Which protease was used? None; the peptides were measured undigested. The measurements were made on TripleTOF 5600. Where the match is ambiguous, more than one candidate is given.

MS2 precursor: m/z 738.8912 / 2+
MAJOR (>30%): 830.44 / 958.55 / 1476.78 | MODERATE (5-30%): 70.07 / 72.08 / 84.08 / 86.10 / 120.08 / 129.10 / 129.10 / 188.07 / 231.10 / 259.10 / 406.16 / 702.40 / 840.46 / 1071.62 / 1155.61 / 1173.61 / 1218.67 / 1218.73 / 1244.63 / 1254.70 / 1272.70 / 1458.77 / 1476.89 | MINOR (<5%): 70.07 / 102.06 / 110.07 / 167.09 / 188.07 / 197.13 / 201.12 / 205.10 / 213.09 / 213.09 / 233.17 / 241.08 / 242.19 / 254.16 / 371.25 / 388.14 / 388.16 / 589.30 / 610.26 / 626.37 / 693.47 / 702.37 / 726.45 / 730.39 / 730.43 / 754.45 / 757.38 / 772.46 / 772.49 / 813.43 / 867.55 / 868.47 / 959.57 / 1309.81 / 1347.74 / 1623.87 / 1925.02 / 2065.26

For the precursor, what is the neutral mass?
1475.768 Da, which is the difference m/z − 1.00728 multiplied by 2.

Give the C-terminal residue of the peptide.
The residue is tryptophan (W).

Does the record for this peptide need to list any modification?
Nope.

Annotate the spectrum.
205.10 y1 +W; 589.30 y4 +REV; 702.40 y5 +I; 830.44 y6 +Q; 958.55 y7 +K; 1071.62 y8 +L; 1347.74 y10 +EF; 259.10 b2 +EE; 406.16 b3 +F; 1173.61 b9; 1272.70 b10 +V; 813.43 y6-NH3; 241.08 b2-H2O; 388.14 b3-H2O; 757.38 b6-H2O; 1155.61 b9-H2O; 1254.70 b10-H2O; 231.10 a2; 730.39 precursor-NH3²⁺; 1476.78 precursor; 242.19 int LK; 86.10 immonium L/I; 120.08 immonium F

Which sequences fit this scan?
EEFLKQIREVW
Match confidence: fairly high
Alternatives: none in contention

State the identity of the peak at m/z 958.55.
The peak at m/z 958.55 is the ion y7, which here means the last 7 residues (KQIREVW), charge 1+.

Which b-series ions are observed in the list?
b2, b3, b9 and b10.